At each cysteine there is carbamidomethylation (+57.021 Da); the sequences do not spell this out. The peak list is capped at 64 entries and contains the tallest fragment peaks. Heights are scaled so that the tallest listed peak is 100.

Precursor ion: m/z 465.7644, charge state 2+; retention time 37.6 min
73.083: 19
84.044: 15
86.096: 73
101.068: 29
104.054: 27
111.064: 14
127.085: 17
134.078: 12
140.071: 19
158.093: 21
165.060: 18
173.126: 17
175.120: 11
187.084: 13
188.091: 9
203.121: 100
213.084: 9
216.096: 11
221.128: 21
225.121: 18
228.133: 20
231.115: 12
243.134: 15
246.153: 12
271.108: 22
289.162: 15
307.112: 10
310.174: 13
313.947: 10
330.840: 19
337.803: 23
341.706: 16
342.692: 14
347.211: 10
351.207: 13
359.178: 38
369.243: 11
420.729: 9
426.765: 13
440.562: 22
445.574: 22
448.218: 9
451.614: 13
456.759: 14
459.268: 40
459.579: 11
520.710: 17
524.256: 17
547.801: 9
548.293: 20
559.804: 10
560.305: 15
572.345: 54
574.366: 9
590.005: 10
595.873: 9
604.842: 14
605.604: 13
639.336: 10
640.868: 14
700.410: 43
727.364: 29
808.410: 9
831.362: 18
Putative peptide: MVQIAVNR - 98%
Modifications: none; Elemental formula: C39H71N13O11S; Theoretical neutral mass: 929.5117 Da; Mass error: +2.8 ppm; Intensity explained: 38%; Backbone bonds with an ion: 5 of 7; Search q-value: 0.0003; From protein: Arginine biosynthesis bifunctional protein ArgJ, chloroplastic (L484_014761, W9QLY8); Location: 182-189; Neutral mass: 929.514 Da
Fragment ions: 84.044 imm Q-NH3; 86.096 imm L/I; 104.054 imm M; 158.093 y1-NH3+; 175.120 y1+; 203.121 a2+; 231.115 b2+; 289.162 y2+; 359.178 b3+; 456.759 precursor-H2O++; 459.268 y4+; 572.345 y5+; 700.410 y6+

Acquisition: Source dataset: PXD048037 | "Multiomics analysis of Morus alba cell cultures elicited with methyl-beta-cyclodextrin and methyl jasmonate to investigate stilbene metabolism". Derived from Morus alba. Conditions of this sample: material: suspension culture cells; extract: total protein, phenol extraction, tryptic digest. Enzyme used for proteolysis: trypsin. The mass spectrometer used was 6550 iFunnel Q-TOF LC/MS, with CID as the fragmentation method.